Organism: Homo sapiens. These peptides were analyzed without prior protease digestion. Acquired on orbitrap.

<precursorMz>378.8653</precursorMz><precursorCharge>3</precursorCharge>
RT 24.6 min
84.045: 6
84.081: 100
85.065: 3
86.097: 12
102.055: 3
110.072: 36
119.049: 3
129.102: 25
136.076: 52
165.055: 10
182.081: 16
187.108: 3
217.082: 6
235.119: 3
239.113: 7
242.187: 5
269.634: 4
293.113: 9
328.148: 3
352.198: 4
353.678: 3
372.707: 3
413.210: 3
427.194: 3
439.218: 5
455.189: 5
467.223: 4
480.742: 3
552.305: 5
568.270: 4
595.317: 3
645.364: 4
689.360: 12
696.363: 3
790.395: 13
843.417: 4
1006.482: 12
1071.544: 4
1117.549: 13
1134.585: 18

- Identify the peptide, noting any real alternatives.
  1. KTDTHLKEY (prob. 0.99)

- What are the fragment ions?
  - 84.05: imm. E-18
- 84.08: imm. K-17
- 86.10: imm. L/I
- 102.06: imm. E
- 110.07: imm. H
- 136.08: imm. Y
- 182.08: y1
- 217.08: TD internal
- 239.11: TH internal
- 242.19: LK internal
- 293.11: y2-18
- 328.15: b3-17
- 352.20: THL internal
- 439.22: y3
- 455.19: TDTH internal
- 467.22: DTHL internal
- 552.31: y4
- 689.36: y5
- 696.36: b6
- 1006.48: y8

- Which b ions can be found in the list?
  b6.

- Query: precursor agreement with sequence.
  Compared with the calculated m/z (378.8645), the error amounts to +2.1 ppm.